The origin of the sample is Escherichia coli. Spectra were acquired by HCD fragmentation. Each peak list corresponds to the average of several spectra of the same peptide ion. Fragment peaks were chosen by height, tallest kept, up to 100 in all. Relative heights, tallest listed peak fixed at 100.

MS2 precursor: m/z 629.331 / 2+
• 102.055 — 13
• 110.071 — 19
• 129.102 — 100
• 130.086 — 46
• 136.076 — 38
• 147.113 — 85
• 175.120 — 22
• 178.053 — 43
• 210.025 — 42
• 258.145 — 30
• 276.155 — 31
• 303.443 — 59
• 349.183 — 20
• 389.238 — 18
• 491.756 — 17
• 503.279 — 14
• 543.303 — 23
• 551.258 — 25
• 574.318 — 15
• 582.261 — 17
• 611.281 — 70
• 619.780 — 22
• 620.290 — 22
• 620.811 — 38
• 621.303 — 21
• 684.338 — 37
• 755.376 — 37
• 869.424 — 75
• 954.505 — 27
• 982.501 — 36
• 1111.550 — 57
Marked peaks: 102.055: immonium E; 129.102: y1-H2O+; 130.086: y1-NH3+; 147.113: y1+; 258.145: y2-H2O+; 276.155: y2+; 389.238: y3+; 491.756: b10++; 503.279: y4+; 543.303: y10++; 574.318: y5+; 620.811: prec-NH3++; 621.303: prec-NH3++ isotope; 684.338: b7+; 755.376: b8+; 869.424: b9+; 954.505: a10+; 982.501: b10+; 1111.550: b11+
Call: GDRANAVANLEK (prob. 0.99)
Elemental formula: C51H88N18O19 | Monoisotopic mass: 1256.6473 Da | Protein: Cellulose synthase operon protein C (bcsC, P37650) | Location: 317-328